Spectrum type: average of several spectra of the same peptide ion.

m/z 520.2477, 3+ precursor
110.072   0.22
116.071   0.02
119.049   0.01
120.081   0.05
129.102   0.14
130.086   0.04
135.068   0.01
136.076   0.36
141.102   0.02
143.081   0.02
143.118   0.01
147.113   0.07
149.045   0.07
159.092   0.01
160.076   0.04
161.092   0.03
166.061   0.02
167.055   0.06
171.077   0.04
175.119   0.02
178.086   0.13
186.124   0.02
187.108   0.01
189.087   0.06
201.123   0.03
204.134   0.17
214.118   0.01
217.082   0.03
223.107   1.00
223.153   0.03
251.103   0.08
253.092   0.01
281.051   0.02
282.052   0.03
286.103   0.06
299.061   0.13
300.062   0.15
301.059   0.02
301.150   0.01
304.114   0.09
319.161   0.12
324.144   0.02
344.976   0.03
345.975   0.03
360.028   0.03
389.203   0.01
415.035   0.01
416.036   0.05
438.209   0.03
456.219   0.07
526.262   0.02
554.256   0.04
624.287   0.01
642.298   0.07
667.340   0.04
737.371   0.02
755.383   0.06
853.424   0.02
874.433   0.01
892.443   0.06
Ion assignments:
147.113  y1
204.134  y2
319.161  y3
456.219  y4
642.298  y5
755.383  y6
892.443  y7
251.103  b2
129.102  y1-H2O
130.086  y1-NH3
186.124  y2-H2O
187.108  y2-NH3
301.150  y3-H2O
438.209  y7-NH3 2+
223.107  a2
161.092  int(ST-CO)
171.077  int(ST-H2O)
189.087  int(ST)
217.082  int(TD)
253.092  int(HN[+0.9840])
286.103  int(STD-H2O)
304.114  int(STD)
324.144  int(WH)
110.072  imm(H)
136.076  imm(Y)
159.092  imm(W)
Putative peptide: SYSTDIHLWHN[+0.9840]GK
Certainty: 99%
Formula: C70H99N19O22 | Theoretical neutral mass: 1557.7212 Da | Matched intensity: 70% | Cleavages seen: 8 of 12 | Residues whose order the peaks leave open: S1-Y2, S3-I6

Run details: The biological source of the sample is Escherichia coli. Method used for fragmentation: HCD.